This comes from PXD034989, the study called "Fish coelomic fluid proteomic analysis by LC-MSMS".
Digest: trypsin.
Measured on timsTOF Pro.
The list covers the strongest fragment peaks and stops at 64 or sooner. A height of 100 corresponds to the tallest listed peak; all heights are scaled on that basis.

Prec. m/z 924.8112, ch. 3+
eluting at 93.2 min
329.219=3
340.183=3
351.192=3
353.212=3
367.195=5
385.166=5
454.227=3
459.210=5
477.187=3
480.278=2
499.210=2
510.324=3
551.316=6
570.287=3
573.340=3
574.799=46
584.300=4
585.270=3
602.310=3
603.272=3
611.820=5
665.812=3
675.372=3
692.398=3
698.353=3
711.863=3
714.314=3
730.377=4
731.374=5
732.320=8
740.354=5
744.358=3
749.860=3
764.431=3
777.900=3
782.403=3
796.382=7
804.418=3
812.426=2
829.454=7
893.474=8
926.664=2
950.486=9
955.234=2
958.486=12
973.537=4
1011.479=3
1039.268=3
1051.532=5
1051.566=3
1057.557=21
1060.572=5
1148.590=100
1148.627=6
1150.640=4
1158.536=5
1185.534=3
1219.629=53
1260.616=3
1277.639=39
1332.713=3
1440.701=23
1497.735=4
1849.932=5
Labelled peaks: y11+ 1148.590 | y12+ 1219.629 | y11++ 574.799 | b11+ 1277.639 | b12+ 1440.701 | b9+ 1057.557 | b8+ 958.486 | y9+ 950.486 | y8+ 893.474 | b7+ 829.454 | y5+ 551.316 | y10+ 1051.532 | y3+ 367.195 | b6+ 730.377 | y7+ 764.431 | y13+ 1332.713 | y4+ 480.278 | internal PTGEN 499.210
Rank 1: LLTLC(+57.02)EVEVYGYLAPTGENVALYGK (confidence 99%)
Modifications: carbamidomethylation on C5 | Precursor mass error: +0.9 ppm | Precursor neutral mass: 2771.412 Da | Residues whose order the peaks leave open: L1-E6, Y10-G11, N19-V20, Y23-K25